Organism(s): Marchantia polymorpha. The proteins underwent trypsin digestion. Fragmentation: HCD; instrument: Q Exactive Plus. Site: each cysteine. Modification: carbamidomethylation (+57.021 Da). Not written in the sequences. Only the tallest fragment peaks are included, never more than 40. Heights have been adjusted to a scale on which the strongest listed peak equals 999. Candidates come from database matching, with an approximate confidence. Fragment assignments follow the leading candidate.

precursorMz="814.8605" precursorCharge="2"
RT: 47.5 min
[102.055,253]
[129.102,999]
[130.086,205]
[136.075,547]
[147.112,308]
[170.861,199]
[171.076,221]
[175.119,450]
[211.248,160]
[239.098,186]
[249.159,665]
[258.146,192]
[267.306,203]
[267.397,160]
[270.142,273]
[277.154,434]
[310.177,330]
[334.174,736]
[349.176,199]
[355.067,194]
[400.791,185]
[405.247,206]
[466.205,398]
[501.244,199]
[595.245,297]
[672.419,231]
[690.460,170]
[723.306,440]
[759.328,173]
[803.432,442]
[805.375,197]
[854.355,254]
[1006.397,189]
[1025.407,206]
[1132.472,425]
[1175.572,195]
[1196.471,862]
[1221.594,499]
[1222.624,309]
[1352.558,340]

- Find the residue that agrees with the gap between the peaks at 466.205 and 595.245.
  The distance between the peaks is 129.040, which fits the residue mass of glutamate (E), 129.043.

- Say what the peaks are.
  175.12 (y1 +R); 466.21 (y4 +GSM[+15.9949]); 595.25 (y5 +E); 723.31 (y6 +Q); 854.36 (y7 +M); 1025.41 (y9 +GN); 1196.47 (y11 +GN); 1352.56 (y13 +GV); 277.15 (b2 +YL); 334.17 (b3 +G); 1132.47 (y11-CH4SO); 249.16 (a2); 102.06 (imm. E); 136.08 (imm. Y)

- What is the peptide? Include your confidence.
  YLGVGNGNMQEGSM[+15.9949]R (confident, 99%)